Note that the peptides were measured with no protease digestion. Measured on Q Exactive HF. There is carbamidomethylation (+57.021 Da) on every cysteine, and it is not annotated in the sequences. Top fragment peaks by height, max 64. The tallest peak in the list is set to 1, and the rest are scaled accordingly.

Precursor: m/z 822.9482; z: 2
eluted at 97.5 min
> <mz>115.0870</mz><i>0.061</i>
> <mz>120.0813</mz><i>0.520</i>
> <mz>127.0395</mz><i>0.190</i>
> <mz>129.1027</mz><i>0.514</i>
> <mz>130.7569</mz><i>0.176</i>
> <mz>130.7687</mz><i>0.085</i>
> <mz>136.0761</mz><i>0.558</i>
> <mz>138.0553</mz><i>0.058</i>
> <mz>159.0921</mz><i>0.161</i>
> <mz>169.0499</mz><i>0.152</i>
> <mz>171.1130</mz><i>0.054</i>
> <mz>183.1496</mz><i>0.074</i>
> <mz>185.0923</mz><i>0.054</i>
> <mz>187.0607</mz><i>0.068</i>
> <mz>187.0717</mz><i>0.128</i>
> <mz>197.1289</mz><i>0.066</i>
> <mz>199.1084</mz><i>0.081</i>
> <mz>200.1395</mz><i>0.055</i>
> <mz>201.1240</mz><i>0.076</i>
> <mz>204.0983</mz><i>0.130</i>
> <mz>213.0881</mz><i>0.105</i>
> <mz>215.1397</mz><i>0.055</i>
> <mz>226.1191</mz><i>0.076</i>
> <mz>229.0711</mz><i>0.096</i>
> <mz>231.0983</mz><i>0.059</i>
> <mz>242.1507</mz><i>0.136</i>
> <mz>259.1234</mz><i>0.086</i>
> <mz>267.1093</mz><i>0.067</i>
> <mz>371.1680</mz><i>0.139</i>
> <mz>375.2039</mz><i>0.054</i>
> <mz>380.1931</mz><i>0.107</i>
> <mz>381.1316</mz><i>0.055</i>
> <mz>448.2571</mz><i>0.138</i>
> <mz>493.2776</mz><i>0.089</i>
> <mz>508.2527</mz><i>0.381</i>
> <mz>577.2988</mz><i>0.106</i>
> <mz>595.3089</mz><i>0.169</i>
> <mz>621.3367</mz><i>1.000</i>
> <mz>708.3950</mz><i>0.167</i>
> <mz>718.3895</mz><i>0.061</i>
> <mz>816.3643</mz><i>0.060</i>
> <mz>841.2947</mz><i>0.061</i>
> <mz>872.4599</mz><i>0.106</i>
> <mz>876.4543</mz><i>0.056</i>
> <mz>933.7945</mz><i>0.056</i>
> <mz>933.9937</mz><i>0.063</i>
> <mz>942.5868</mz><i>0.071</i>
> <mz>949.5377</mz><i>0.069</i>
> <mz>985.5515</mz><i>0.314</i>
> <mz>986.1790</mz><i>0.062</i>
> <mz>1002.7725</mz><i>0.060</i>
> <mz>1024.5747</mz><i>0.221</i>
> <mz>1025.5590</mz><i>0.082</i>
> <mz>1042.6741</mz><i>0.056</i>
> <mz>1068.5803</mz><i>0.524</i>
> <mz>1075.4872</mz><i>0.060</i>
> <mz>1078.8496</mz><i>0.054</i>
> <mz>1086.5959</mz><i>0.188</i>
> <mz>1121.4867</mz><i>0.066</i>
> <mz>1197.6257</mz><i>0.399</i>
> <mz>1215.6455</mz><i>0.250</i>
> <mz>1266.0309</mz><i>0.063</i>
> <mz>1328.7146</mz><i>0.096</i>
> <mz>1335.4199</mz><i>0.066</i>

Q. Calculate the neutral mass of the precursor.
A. First m/z − 1.00728, then × 2: 1643.882 Da.

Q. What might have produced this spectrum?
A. (ac)-SHIQIPPGLTELLQG
Posterior probability: 99%

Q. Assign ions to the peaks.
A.
| m/z | ion |
|---|---|
| 621.34 | b5 |
| 1068.58 | b10-H2O |
| 1197.63 | b11-H2O |
| 508.25 | b4 |
| 985.55 | b9 |
| 1215.65 | b11 |
| 1024.57 | y10 |
| 1086.60 | b10 |
| 595.31 | internal-PPGLTE |
| 242.15 | internal-IQ |
| 204.10 | y2 |
| 187.07 | y2-NH3 |
| 380.19 | b3 |
| 872.46 | b8 |
| 213.09 | internal-TE-H2O |
| 1328.71 | b12 |
| 493.28 | b9 2+ |
| 267.11 | b2 |
| 197.13 | internal-LT-H2O |
| 718.39 | b6 |
| 231.10 | internal-TE |
| 215.14 | internal-LT |
| 171.11 | internal-GL |

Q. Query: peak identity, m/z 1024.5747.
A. m/z 1024.5747 corresponds to y10, i.e. the last 10 residues (PPGLTELLQG), charge 1+.

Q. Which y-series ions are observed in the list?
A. y2 and y10.